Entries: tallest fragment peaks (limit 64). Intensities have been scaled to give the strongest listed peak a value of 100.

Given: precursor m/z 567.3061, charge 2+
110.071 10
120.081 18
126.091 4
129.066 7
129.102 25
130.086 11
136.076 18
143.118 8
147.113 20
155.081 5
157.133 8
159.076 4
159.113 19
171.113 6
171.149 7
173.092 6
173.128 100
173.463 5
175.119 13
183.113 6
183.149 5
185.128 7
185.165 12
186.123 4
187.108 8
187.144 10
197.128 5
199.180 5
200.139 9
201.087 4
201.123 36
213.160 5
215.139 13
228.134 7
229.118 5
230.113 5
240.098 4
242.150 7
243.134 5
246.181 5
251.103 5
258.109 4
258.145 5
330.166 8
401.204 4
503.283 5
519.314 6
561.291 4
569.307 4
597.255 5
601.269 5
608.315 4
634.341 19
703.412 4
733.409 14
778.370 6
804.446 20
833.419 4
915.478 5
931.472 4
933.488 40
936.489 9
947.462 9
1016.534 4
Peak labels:
- 147.113: y1
- 246.181: y2
- 519.314: y5
- 634.341: y6
- 733.409: y7
- 804.446: y8
- 933.488: y9
- 201.123: b2
- 330.166: b3
- 401.204: b4
- 129.102: y1-H2O
- 130.086: y1-NH3
- 915.478: y9-H2O
- 183.113: b2-H2O
- 173.128: a2
- 143.118: AV-CO internal
- 155.081: AT-H2O internal
- 171.113: AV internal
- 173.092: AT internal
- 201.087: EA internal
- 215.139: IE-CO internal
- 243.134: IE internal
Proposed sequence: SIEAVDATTVK (prob. 0.99)
Theoretical neutral mass: 1132.5976 Da
Precursor error: +0.1 ppm
Bond coverage: 7 of 10
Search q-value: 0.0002

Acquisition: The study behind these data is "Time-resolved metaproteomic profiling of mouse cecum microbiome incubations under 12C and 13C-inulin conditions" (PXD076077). Enzymatic digestion was performed using trypsin. Setup: Orbitrap Fusion, HCD.